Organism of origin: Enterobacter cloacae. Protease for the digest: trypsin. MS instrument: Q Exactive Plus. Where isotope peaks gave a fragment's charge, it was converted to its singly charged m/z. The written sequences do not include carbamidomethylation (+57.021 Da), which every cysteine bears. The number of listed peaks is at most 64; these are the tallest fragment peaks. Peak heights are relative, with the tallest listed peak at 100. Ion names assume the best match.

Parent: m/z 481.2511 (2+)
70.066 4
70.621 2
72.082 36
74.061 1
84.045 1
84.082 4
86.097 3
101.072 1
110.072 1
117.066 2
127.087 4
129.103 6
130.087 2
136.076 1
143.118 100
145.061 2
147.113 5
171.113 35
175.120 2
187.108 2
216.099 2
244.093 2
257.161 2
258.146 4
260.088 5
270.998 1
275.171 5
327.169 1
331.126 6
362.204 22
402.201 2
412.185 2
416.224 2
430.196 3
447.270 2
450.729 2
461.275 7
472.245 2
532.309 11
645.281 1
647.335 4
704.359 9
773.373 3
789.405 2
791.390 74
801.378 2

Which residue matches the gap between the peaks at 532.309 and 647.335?
A gap of 115.026 fits aspartate (D), residue mass 115.027.

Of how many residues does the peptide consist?
10 residues in total.

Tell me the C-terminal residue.
Lysine, symbol K.

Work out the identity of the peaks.
  72.08 imm. V
  84.05 imm. Q-NH3
  84.08 imm. K-NH3
  101.07 imm. Q
  117.07 int(SG-CO)
  129.10 y1-H2O+
  130.09 y1-NH3+
  143.12 a2+
  145.06 int(SG)
  147.11 y1+
  171.11 b2+
  187.11 int(VS)
  216.10 int(SQ)
  244.09 int(GDA)
  257.16 y2-H2O+
  258.15 b3+
  260.09 int(SGD)
  275.17 y2+
  331.13 int(SGDA)
  362.20 y3+
  402.20 a5+
  412.19 b5-H2O+
  430.20 b5+
  461.28 y4+
  472.25 p-H2O++
  532.31 y5+
  647.34 y6+
  704.36 y7+
  773.37 y8-H2O+
  791.39 y8+

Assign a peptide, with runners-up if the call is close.
AVSGDAVSQK
Match confidence: secure

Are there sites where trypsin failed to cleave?
None.

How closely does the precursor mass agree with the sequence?
That is an error of 0.0 ppm, since the calculated m/z is 481.2511.

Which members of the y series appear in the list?
y1, y2, y3, y4, y5, y6, y7 and y8.